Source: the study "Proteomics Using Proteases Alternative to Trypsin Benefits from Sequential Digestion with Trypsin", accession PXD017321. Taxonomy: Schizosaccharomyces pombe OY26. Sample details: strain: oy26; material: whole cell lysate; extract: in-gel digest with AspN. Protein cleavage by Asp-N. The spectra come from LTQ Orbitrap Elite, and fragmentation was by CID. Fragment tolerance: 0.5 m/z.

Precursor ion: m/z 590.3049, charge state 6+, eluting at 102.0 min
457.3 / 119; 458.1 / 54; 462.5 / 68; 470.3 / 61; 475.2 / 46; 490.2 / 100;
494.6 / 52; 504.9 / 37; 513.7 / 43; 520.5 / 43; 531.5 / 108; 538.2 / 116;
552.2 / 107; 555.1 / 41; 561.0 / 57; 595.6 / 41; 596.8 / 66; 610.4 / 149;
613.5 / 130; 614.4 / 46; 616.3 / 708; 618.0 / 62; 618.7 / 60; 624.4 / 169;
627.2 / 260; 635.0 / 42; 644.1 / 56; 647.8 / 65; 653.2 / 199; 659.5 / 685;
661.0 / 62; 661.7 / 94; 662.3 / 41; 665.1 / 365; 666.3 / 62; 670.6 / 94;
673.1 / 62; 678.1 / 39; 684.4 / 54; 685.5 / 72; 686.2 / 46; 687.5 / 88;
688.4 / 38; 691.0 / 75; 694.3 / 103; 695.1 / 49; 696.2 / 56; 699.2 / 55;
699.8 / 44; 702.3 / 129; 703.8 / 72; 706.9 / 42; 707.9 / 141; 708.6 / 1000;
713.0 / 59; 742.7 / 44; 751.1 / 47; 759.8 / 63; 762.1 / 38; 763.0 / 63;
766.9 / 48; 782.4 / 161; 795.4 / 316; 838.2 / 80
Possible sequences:
- DTSTRTHNLEPYFESFINNLRRRVDQLKS, 90%
Chemical formula: C153H242N48O49
Calculated monoisotopic mass: 3535.7920 Da
Precursor error: -1.8 ppm
Taxon: Homo sapiens
Precursor neutral mass: 3535.786 Da
Order taken from the database: D1-T6, H7-F13, S15-D25, Q26-S29
Labelled peaks: y15(3+) at 616.3, y16(3+) at 659.5, b8(2+) or y4-H2O at 457.3, y4 at 475.2, b6 at 662.3